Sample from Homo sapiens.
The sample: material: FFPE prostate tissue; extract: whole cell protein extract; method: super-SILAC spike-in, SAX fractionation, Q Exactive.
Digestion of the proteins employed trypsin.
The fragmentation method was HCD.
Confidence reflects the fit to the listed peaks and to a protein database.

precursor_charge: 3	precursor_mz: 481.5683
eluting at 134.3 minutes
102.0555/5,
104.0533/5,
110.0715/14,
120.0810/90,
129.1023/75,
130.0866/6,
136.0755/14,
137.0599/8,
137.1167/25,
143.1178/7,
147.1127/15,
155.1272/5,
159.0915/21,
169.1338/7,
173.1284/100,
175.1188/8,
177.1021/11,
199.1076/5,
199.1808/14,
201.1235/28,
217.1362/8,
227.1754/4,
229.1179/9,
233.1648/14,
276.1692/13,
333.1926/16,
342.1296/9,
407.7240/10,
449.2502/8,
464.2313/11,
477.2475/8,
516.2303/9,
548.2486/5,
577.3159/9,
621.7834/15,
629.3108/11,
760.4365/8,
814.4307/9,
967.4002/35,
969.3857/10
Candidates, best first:
1) SLFKN[Deamidated]C[Carbamidomethyl]DLMWK (prob. 99%)
PTMs: deamidation on N5 and carbamidomethylation on C6
Monoisotopic mass: 1441.6734 Da
Mass error: +6.7 ppm
Protein match: Dihydropteridine reductase (QDPR, P09417)
Location: 99-109
Taxon: Homo sapiens
Stretches of unproven order: S1-L2, N5-D7
Labelled peaks: 147.1127 -> y(1), 333.1926 -> y(2), 464.2313 -> y(3), 577.3159 -> y(4), 967.4002 -> y(7), 548.2486 -> y(8) 2+, 621.7834 -> y(9) 2+, 201.1235 -> b(2), 129.1023 -> y(1)-H2O, 130.0866 -> y(1)-NH3, 173.1284 -> a(2), 229.1179 -> internal DL, 276.1692 -> internal FK, 104.0533 -> Imm-M, 120.0810 -> Imm-F, 159.0915 -> Imm-W